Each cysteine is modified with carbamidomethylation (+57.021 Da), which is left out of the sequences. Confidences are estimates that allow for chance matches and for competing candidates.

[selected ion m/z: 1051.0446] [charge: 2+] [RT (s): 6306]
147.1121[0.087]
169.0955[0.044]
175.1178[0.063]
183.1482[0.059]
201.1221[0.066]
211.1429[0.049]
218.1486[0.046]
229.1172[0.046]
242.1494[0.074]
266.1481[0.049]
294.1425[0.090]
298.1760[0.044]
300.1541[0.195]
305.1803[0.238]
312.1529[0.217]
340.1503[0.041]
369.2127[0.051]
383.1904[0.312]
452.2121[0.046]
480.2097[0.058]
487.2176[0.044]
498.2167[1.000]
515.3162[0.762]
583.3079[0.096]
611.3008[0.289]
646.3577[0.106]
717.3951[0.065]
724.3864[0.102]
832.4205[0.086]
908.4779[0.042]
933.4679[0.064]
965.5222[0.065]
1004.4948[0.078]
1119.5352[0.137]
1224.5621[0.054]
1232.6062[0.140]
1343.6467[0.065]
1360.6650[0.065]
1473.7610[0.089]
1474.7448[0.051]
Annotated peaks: b5-NH3 at 498.2167, y5 at 515.3162, b4-NH3 at 383.1904, b6-NH3 at 611.3008, y3 at 305.1803, b3-NH3 at 312.1529, internal IAD at 300.1541, y12 at 1232.6062, y11 at 1119.5352, y6 at 646.3577, b7-NH3 at 724.3864, y14 at 1473.7610, y1 at 147.1121, y8 at 832.4205, y10 at 1004.4948, internal LQ at 242.1494, y2-NH3 at 201.1221, b9-NH3 at 965.5222, y13-NH3 at 1343.6467, y7 at 717.3951, y13 at 1360.6650, y9 at 933.4679, internal PI-CO at 183.1482, internal PISA at 369.2127, internal PI at 211.1429, internal DI at 229.1172, y2 at 218.1486, internal PIS at 298.1760
Match: QSIADILQLDATDAMPISAK
ID confidence: confident
Chemical formula: C90H153N23O32S; Precursor error: -1.2 ppm; Explained intensity: 87%; Bond coverage: 13 of 19; From protein: Elongation factor 4 (lepA, A0A0K2GGF0); Location: 146-165; Protein's organism: Nitrospira moscoviensis; Order taken from the database: Q1-I6, P16-I17

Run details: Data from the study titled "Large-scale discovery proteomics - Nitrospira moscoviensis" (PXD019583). The sample under study is from Nitrospira moscoviensis. The sample: run type: fraction series; strain: M-1; genome: NZ_CP011801.1; material: cells; medium: NOB mineral salts medium with nitrite; setting: membrane bioreactor, steady state; extract: soluble protein fraction, high pH reversed-phase fractionated; fraction: high pH fraction 6. Digestion protease: trypsin. MS instrument: Q Exactive.